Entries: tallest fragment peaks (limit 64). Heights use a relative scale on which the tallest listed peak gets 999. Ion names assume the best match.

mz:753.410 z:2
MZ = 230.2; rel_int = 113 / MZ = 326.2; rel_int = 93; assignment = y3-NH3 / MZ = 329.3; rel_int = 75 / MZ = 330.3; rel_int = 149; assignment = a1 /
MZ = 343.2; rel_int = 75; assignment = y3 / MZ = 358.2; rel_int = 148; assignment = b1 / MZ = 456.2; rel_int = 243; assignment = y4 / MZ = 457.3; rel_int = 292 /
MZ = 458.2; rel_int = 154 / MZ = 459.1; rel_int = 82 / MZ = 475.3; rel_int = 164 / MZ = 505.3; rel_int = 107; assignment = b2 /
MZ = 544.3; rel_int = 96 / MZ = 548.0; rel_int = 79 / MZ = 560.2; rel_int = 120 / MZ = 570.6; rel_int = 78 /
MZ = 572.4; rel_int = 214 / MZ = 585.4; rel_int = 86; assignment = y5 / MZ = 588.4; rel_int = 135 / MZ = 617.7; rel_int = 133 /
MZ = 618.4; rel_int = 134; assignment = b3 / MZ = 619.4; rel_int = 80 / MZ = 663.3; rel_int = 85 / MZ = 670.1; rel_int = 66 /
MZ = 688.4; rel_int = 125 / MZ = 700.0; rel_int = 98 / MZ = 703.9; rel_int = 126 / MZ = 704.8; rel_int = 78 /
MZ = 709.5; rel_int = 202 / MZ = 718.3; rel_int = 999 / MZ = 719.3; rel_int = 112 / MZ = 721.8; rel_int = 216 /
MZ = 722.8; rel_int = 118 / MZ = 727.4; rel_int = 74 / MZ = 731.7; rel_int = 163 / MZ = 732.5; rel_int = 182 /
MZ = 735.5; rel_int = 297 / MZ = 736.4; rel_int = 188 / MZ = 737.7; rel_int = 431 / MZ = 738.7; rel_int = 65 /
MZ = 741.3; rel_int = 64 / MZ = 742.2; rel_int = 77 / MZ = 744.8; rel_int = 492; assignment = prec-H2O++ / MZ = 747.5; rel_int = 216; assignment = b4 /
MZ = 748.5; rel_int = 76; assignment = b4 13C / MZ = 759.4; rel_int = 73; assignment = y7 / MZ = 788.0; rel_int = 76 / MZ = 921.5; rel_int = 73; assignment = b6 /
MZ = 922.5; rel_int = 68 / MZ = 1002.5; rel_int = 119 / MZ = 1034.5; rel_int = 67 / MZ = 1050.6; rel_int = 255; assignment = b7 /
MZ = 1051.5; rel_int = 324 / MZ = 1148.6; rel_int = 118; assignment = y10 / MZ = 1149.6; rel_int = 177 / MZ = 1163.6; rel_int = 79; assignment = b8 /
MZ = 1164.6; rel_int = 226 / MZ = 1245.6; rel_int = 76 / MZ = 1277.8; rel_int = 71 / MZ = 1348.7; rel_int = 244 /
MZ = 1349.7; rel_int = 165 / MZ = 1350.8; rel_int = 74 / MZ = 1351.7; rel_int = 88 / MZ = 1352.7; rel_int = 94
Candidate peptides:
1. (+229.16)-QFLESSELPRA | 99%
Calculated monoisotopic mass: 1504.8088 Da
Explained intensity: 25%
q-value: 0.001
Precursor neutral mass: 1504.805 Da
Cleavage: one end was not made by the enzyme
Order taken from the database: P9-A11

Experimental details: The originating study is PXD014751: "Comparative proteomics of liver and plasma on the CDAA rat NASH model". The analysed material came from Rattus norvegicus. Sample details: strain: Han Wistar (RjHan:WI); time: 12 weeks on diet; diet: CDAA and CSAA animals mixed in one TMT plex. Proteolysis: trypsin. Fragmentation by CID; spectra measured on Orbitrap Fusion Lumos. Low-resolution MS/MS; allow 0.5 m/z on fragment masses.